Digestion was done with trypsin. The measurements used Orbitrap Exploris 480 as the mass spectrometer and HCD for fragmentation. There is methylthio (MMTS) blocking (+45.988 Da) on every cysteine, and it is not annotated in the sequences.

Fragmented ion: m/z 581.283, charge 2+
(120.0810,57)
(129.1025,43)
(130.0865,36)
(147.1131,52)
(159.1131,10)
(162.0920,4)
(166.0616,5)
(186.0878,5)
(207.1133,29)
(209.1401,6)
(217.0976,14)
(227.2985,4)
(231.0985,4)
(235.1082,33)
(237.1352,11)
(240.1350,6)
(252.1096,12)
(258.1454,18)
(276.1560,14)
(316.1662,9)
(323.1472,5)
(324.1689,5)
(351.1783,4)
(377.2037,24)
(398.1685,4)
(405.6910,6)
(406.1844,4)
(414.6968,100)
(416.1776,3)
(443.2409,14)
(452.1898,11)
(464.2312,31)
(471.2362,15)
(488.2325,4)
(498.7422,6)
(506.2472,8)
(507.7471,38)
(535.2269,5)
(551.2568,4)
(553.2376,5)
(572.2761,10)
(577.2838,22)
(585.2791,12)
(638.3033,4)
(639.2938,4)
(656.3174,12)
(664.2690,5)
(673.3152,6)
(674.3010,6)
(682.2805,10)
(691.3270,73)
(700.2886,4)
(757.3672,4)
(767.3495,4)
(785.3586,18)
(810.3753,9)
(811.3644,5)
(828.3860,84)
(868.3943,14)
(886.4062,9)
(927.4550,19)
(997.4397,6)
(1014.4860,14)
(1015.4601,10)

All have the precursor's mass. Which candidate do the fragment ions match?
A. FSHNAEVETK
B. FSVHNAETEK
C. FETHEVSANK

The answer is B.

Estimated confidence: near certain, 99%
Assigned peaks:
m/z 120.0810: Imm-F
m/z 129.1025: y1-18
m/z 130.0865: y1-17
m/z 147.1131: y1
m/z 186.0878: NA internal
m/z 207.1133: a2
m/z 209.1401: VH-28 internal
m/z 217.0976: b2-18
m/z 231.0985: ET internal
m/z 235.1082: b2
m/z 237.1352: VH internal
m/z 252.1096: HN internal
m/z 258.1454: y2-18
m/z 276.1560: y2
m/z 316.1662: b3-18
m/z 323.1472: HNA internal
m/z 324.1689: SVH internal
m/z 351.1783: VHN internal
m/z 377.2037: y3
m/z 405.6910: y7-18^2
m/z 406.1844: y7-17^2
m/z 414.6968: y7^2
m/z 416.1776: NAET internal
m/z 443.2409: a4
m/z 452.1898: HNAE internal
m/z 464.2312: y8^2
m/z 471.2362: b4
m/z 488.2325: y4-18
m/z 498.7422: y9-18^2
m/z 506.2472: y4
m/z 507.7471: y9^2
m/z 572.2761: parent-18^2
m/z 577.2838: y5
m/z 585.2791: b5
m/z 638.3033: b6-18
m/z 639.2938: b6-17
m/z 656.3174: b6
m/z 673.3152: y6-18
m/z 674.3010: y6-17
m/z 691.3270: y6
m/z 757.3672: a7
m/z 767.3495: b7-18
m/z 785.3586: b7
m/z 810.3753: y7-18
m/z 811.3644: y7-17
m/z 828.3860: y7
m/z 868.3943: b8-18
m/z 886.4062: b8
m/z 927.4550: y8
m/z 997.4397: b9-18
m/z 1014.4860: y9